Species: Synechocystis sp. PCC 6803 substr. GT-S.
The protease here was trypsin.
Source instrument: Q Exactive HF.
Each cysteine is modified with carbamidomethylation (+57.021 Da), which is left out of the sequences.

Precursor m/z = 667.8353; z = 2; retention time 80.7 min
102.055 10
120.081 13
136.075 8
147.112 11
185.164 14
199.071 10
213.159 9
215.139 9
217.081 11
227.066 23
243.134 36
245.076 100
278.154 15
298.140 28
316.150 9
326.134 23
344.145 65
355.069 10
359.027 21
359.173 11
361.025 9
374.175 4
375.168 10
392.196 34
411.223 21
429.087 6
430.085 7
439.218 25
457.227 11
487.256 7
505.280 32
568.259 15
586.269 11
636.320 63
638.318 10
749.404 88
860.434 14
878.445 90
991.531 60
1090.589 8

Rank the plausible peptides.
  EDVLEIMLNMK: 0.99

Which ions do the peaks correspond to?
b2 245.076, y7 878.445, y6 749.404, b3 344.145, y5 636.320, y8 991.531, LE internal 243.134, y3 392.196, y4 505.280, b4-H2O 439.218, b2-H2O 227.066, b3-H2O 326.134, y2 278.154, b5-H2O 568.259, y7-H2O 860.434, VL-CO internal 185.164, a2 217.081, b4 457.227, y1 147.112, b5 586.269, MLN internal 359.173, a1 102.055, y3-NH3 375.168, a3 316.150, VL internal 213.159, LE-CO internal 215.139, y9 1090.589, LEIM internal 487.256, EIM internal 374.175

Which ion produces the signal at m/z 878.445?
Ion: y7. m/z: 878.445. Corresponds to the last 7 residues (EIMLNMK), charge 1+.